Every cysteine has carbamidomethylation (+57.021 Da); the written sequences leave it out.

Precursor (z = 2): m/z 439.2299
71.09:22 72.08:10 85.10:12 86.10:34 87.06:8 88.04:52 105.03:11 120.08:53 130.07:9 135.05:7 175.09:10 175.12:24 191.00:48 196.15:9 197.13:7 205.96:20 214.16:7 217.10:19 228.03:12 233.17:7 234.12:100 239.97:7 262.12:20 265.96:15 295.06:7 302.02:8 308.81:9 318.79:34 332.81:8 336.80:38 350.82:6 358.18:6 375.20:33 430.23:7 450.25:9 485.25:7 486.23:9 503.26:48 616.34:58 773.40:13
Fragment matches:
y1 175.12
y5 616.34
b2 262.12
b3 375.20
b4 503.26
b3-17 358.18
b4-18 485.25
b4-17 486.23
a1 87.06
a2 234.12
parent-18^2+ 430.23
immonium L/I 86.10
immonium F 120.08
Rank 1: NFLQAER, probability 95%
PTMs: none
Calculated mass: 876.4454 Da
Intensity explained: 50%
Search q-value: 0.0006
Source protein: Translation initiation factor, putative (Tc00.1047053511303.60, Q4DSL1)
Position in protein: 384-390
Taxon: Trypanosoma cruzi
Residues the ladder does not order: N1-F2, A5-E6

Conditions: The study's record names Leishmania tarentolae and Trypanosoma cruzi strain CL Brener. Enzyme used for proteolysis: trypsin. MS used: Q Exactive.